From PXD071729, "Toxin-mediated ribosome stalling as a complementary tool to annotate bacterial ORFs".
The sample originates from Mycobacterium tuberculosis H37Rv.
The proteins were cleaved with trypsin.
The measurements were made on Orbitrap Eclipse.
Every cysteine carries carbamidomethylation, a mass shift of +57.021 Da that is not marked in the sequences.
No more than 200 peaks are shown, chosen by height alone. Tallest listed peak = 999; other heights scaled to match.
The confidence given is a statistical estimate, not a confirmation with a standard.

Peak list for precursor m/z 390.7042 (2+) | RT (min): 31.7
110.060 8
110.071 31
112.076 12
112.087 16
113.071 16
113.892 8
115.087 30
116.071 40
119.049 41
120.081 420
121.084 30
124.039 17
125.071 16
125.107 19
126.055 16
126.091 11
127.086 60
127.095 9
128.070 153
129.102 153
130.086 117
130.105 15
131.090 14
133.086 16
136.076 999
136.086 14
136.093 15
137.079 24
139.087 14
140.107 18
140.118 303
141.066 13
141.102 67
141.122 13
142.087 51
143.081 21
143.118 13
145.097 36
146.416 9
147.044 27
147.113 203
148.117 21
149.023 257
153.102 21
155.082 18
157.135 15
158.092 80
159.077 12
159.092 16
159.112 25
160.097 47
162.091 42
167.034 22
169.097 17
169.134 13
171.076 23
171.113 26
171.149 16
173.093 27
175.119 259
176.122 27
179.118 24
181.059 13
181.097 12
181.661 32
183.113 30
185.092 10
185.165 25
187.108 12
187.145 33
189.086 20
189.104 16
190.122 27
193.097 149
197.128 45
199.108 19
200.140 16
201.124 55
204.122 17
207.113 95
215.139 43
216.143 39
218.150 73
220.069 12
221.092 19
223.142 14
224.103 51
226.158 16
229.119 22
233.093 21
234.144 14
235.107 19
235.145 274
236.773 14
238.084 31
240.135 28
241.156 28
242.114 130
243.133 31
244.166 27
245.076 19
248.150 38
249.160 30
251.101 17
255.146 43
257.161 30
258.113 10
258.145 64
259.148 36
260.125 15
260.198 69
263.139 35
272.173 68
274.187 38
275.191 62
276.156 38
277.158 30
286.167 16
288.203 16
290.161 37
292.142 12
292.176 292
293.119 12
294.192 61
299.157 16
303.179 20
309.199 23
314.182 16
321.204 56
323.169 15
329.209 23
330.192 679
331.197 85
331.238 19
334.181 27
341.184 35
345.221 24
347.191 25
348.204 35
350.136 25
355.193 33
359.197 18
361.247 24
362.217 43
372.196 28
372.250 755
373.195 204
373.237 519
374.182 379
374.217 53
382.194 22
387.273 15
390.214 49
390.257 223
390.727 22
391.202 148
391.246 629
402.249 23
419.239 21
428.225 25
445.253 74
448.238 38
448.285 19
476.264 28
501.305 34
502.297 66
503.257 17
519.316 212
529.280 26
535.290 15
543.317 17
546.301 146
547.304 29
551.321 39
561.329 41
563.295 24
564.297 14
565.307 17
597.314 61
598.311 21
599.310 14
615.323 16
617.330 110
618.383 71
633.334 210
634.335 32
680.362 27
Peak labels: 175.119 y1, 274.187 y2, 445.253 y4, 546.301 y5, 633.334 y6, 235.107 b2, 158.092 y1-NH3, 257.161 y2-NH3, 314.182 y3-NH3, 428.225 y4-NH3, 529.280 y5-NH3, 615.323 y6-H2O, 207.113 a2, 382.194 prec-NH3++, 112.087 imm R-NH3, 120.081 imm F, 121.084 imm F M+1, 176.122 y1 M+1, 547.304 y5 M+1, 634.335 y6 M+1
Candidate sequences: {"FSTNGVR": "good"}
Monoisotopic mass: 779.3926 Da
Share of listed intensity explained: 13%
Protein match: Mycofactocin maturase MftC (mftC, P9WJ79)
Organism: Mycobacterium tuberculosis
Order not shown by the fragments: N4-G5